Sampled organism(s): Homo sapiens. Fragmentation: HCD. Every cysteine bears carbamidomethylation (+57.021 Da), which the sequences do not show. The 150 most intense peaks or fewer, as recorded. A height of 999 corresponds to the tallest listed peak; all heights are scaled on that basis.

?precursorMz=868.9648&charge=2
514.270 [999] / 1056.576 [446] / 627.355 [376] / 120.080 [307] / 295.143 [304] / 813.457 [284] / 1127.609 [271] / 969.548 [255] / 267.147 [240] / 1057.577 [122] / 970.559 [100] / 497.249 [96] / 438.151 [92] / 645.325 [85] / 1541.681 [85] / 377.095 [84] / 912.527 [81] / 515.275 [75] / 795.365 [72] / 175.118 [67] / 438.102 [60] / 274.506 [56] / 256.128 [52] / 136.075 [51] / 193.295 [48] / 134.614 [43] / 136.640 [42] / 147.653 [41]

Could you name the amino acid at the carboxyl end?
It is arginine (R).

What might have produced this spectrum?
FFLTTASGVSVLPQNR [almost certain]

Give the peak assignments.
120.080 → F immonium
175.118 → y1
267.147 → a2
295.143 → b2
497.249 → y4-NH3
514.270 → y4
515.275 → y4 13C
627.355 → y5
813.457 → y7
912.527 → y8
969.548 → y9
970.559 → y9 13C
1056.576 → y10
1057.577 → y10 13C
1127.609 → y11

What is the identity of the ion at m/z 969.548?
m/z 969.548: y9, the last 9 residues (GVSVLPQNR), charge 1+.